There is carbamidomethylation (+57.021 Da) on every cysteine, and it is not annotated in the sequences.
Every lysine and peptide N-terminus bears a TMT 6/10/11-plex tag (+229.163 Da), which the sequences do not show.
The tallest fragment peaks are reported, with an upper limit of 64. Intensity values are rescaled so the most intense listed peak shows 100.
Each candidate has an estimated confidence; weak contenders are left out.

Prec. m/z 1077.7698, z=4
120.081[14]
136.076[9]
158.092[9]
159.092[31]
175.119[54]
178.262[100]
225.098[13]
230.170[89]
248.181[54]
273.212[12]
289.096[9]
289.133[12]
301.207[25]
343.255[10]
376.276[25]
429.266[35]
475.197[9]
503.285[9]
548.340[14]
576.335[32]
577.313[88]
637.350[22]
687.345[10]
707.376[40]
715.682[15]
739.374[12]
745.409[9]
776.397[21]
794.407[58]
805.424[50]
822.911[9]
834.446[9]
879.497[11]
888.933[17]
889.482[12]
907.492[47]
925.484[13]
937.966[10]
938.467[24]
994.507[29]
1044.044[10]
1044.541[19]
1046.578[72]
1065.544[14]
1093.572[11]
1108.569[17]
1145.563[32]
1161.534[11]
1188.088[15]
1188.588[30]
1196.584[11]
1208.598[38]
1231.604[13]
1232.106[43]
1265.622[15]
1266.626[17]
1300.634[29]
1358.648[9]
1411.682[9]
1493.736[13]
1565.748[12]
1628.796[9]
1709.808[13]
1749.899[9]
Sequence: AQFMSLWDGLDTDHSCQVIVMGATNRPQDLDSAIMR, secure
Modifications: only the fixed ones
Share of listed intensity explained: 62%
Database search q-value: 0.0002
Measured neutral mass: 4307.050 Da
Order not shown by the fragments: L10-D11, T12-D13, C16-Q17, V20-M21, G22-R26, P27-D29, L30-D31, S32-M35
Fragment ions:
120.081[14] F immonium
136.076[9] ?
158.092[9] y1-NH3
159.092[31] W immonium
175.119[54] y1
178.262[100] ?
225.098[13] HS internal
230.170[89] cleaved tag
248.181[54] ?
273.212[12] a1
289.096[9] CQ internal
289.133[12] y2-NH3
301.207[25] b1
343.255[10] ?
376.276[25] ?
429.266[35] b2
475.197[9] SCQV internal
503.285[9] ?
548.340[14] a3
576.335[32] b3
577.313[88] y5
637.350[22] ?
687.345[10] ?
707.376[40] b4
715.682[15] ?
739.374[12] ?
745.409[9] ?
776.397[21] b5-H2O
794.407[58] b5
805.424[50] y7
822.911[9] y15++
834.446[9] ?
879.497[11] a6
888.933[17] ?
889.482[12] b6-H2O
907.492[47] b6
925.484[13] ?
937.966[10] y17++
938.467[24] ?
994.507[29] y18++
1044.044[10] y19++
1044.541[19] y19++ M+1
1046.578[72] ?
1065.544[14] ?
1093.572[11] b7
1108.569[17] ?
1145.563[32] y10
1161.534[11] ?
1188.088[15] y21++
1188.588[30] y21++ M+1
1196.584[11] ?
1208.598[38] b8
1231.604[13] y22++
1232.106[43] ?
1265.622[15] b9
1266.626[17] b9 M+1
1300.634[29] ?
1358.648[9] ?
1411.682[9] ?
1493.736[13] b11
1565.748[12] ?
1628.796[9] ?
1709.808[13] b13
1749.899[9] ?

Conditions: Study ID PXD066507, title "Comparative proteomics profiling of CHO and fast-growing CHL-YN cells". Sample species: Cricetulus griseus. The sample: tmt channels: CHO-K1-IgG cells, CHL-YN-IgG cells, lung tissue (triplicates); fraction: 12. The enzyme used for digestion was trypsin. Data were collected with HCD fragmentation on Orbitrap Fusion Lumos.